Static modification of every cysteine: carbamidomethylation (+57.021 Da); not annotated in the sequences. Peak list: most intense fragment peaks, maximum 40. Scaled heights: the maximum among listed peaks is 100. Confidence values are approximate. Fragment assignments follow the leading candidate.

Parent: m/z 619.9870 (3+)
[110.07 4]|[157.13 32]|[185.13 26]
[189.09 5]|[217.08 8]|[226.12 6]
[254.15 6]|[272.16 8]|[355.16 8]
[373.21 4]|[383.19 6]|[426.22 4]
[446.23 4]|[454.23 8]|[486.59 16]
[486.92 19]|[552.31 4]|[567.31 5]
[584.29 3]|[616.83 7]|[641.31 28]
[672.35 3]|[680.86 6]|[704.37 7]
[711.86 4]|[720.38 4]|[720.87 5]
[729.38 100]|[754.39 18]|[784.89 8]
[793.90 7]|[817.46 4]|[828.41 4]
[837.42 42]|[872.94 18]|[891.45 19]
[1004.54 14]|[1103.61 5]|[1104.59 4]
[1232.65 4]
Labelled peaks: [(110.07, "immonium H"), (157.13, "a2"), (185.13, "b2"), (189.09, "int. SE-CO"), (217.08, "int. SE"), (226.12, "int. PQ"), (254.15, "b3-H2O"), (272.16, "b3"), (383.19, "b4-H2O"), (426.22, "y3"), (446.23, "y8++"), (454.23, "int. PQEV"), (552.31, "y10++"), (567.31, "int. PQEVL"), (584.29, "y5"), (616.83, "y11++"), (641.31, "y6"), (672.35, "b13-H2O++"), (680.86, "y12++"), (704.37, "int. PQEVLH"), (720.38, "y13-H2O++"), (720.87, "y13-NH3++"), (729.38, "y13++"), (754.39, "y7"), (784.89, "y14-H2O++"), (793.90, "y14++"), (828.41, "y15-H2O++"), (837.42, "y15++"), (872.94, "y16++"), (891.45, "y8"), (1004.54, "y9"), (1103.61, "y10"), (1232.65, "y11")]
Plausible peptides:
1. LASEPQEVLHIGSAHNR (prob. 99%)
Formula: C79H128N26O26 | Theoretical neutral mass: 1856.9493 Da | Mass error: -5.5 ppm | Share of listed intensity explained: 88% | Cleavages seen: 13 of 16 | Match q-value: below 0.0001 | From protein: PDZ and LIM domain protein 1 (PDLIM1, O00151) | Taxon: Homo sapiens | Observed mass: 1856.939 Da | Termini: one end was not made by the enzyme | Stretches of unproven order: S13-A14, H15-R17

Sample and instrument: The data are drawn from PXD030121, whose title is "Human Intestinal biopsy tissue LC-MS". The sample originates from Homo sapiens. Experimental condition: material: colon biopsy tissue; clinical group: severe ulcerative colitis; treatment: none (no infliximab history). The proteins underwent trypsin digestion. Fragment spectra were generated by HCD and measured on Orbitrap Exploris 480.